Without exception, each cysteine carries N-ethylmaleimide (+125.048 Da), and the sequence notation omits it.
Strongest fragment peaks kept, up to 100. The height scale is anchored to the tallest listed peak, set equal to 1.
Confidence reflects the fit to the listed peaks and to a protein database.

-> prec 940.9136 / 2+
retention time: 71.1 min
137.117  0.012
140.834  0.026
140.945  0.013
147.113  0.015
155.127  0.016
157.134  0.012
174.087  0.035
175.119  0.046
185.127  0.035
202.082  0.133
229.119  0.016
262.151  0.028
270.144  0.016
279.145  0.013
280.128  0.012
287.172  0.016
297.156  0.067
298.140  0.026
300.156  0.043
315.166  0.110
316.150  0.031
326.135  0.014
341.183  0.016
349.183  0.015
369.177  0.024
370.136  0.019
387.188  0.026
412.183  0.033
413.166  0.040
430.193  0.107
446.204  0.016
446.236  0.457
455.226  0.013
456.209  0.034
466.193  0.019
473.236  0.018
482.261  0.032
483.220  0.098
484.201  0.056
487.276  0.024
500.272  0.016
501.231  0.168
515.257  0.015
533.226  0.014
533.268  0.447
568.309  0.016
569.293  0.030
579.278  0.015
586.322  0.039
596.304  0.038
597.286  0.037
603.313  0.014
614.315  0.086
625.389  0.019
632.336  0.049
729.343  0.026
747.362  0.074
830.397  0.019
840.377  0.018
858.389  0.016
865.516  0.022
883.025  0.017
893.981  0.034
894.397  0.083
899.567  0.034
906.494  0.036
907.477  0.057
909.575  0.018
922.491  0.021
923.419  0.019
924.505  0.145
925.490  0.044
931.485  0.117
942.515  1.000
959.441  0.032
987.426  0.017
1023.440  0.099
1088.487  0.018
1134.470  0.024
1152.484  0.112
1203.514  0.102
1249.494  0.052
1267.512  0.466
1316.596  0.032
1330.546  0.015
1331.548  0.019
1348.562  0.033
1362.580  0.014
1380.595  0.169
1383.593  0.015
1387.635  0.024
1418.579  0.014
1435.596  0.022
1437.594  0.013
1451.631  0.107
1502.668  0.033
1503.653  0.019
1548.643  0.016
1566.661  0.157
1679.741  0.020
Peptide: NSLDAIDEEM(+15.99)DVSPSSR (very strong)
Monoisotopic mass: 1879.8106 Da; Matched intensity: 67%; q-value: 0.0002; Observed mass: 1879.813 Da
Peaks accounted for: y1 +R (175.119), y2 +S (262.151), y3 +S (349.183), y4 +P (446.236), y5 +S (533.268), y6 +V (632.336), y7 +D (747.362), y8 +M(+15.99) (894.397), y9 +E (1023.440), y10 +E (1152.484), y11 +D (1267.512), y12 +I (1380.595), y13 +A (1451.631), y14 +D (1566.661), y15 +L (1679.741), y15^2+ (840.377), b2 +NS (202.082), b3 +L (315.166), b4 +D (430.193), b5 +A (501.231), b6 +I (614.315), b7 +D (729.343), b8 +E (858.389), b9 +E (987.426), b10 +M(+15.99) (1134.470), b11 +D (1249.494), b12 +V (1348.562), b13 +S (1435.596), y5-H2O (515.257), y8-CH4SO (830.397), y9-CH4SO (959.441), y10-CH4SO (1088.487), y11-CH4SO (1203.514), y12-CH4SO (1316.596), y12-H2O (1362.580), y13-CH4SO (1387.635), y14-CH4SO (1502.668), y14-H2O (1548.643), b3-H2O (297.156), b3-NH3 (298.140), b4-H2O (412.183), b4-NH3 (413.166), b5-H2O (483.220), b5-NH3 (484.201), b6-H2O (596.304), b6-NH3 (597.286), b12-H2O (1330.546), a2 (174.087), a3 (287.172), a5 (473.236), a6 (586.322), internal AI-CO (157.134), internal AI (185.127), internal LD (229.119), internal LDA (300.156), internal SLD (316.150), internal SLDA (387.188), b12-H2O iso1 (1331.548)

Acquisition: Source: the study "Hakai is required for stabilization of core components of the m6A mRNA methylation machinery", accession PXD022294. Sample source (organism): Drosophila melanogaster. The sample: strain: S2R+; material: cells; silac mix: Hakai knockdown (heavy) vs lacZ control knockdown (light), forward. Proteins were proteolysed with trypsin. Acquisition: HCD on Q Exactive Plus.